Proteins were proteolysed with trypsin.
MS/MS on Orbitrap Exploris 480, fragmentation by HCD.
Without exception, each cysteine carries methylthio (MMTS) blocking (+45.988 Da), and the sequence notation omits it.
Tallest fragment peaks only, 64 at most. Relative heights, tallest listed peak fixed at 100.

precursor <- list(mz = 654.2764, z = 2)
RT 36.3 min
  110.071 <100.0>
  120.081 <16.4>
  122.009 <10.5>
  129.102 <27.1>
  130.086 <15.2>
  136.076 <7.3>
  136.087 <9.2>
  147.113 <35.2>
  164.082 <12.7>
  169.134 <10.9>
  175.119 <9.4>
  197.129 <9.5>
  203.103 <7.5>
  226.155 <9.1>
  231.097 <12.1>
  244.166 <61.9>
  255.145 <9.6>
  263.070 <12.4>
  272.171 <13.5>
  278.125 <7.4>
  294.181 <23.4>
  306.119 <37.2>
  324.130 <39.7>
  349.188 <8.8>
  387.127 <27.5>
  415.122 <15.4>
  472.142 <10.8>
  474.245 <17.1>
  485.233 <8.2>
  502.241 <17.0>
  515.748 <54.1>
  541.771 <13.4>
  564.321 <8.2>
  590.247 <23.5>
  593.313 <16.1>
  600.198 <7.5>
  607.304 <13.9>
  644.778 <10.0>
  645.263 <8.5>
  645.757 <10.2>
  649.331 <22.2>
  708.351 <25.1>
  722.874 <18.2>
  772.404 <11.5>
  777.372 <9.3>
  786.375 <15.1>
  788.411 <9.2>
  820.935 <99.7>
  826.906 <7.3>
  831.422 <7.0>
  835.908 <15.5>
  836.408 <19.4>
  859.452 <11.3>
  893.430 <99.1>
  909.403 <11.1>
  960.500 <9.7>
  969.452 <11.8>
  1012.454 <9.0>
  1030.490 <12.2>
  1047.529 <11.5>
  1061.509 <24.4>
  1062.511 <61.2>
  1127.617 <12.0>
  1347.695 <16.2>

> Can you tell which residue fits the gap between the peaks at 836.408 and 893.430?
Peak-to-peak difference 57.022; matches glycine (G), residue mass 57.021.

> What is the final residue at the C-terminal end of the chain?
Arginine, i.e. R.

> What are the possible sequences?
GACHGQTGMFPR
P(correct): 99%
Next best: -

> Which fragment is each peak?
110.071 → Imm-H
120.081 → Imm-F
175.119 → y1
255.145 → y2-NH3
272.171 → y2
387.127 → a4
415.122 → b4
472.142 → b5
515.748 → y9++
590.247 → y10++
600.198 → b6
607.304 → y5
645.757 → p-NH3++
708.351 → y6
836.408 → y7
893.430 → y8
1030.490 → y9